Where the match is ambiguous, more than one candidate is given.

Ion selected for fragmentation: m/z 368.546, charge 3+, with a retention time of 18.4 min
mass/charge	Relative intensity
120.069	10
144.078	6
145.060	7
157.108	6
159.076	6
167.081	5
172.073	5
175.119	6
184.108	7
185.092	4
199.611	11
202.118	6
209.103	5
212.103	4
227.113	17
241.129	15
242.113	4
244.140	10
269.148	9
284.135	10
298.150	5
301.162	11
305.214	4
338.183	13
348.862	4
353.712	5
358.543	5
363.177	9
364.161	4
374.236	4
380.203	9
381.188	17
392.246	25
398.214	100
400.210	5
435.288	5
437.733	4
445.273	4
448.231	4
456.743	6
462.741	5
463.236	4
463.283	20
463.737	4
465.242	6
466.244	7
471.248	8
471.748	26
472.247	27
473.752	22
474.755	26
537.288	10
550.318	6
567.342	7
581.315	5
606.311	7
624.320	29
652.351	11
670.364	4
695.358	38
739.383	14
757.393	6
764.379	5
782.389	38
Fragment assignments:
157.108 y1-H2O+
159.076 internal AS
175.119 y1+
199.611 y4++
227.113 y2-NH3+
244.140 y2+
269.148 y5-NH3++
284.135 y3-NH3+
301.162 y3+
305.214 whole tag
353.712 b4++
380.203 y4-H2O+
381.188 y4-NH3+
392.246 b1+
398.214 y4+
435.288 a2+
445.273 b2-H2O+
456.743 b7-NH3++
463.283 b2+
537.288 y5-NH3+
550.318 b3+
624.320 y6-NH3+
695.358 y7-NH3+
Best hit: [TMTpro]-SASRPGS[Dehydrated]R (prob. 0.90)
Intensity explained: 50%
Protein match: Microtubule-actin cross-linking factor 1, isoforms 6/7 (MACF1, O94854)
Order not fixed by the main ion series: none

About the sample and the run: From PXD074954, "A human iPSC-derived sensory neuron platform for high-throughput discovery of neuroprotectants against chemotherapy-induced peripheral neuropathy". The biological source of the sample is Homo sapiens. Sample conditions: run type: fraction series; extract: Fe-NTA phosphopeptide enrichment; fraction: 11. The peptides come from proteins digested with trypsin. Measured on Orbitrap Ascend (HCD).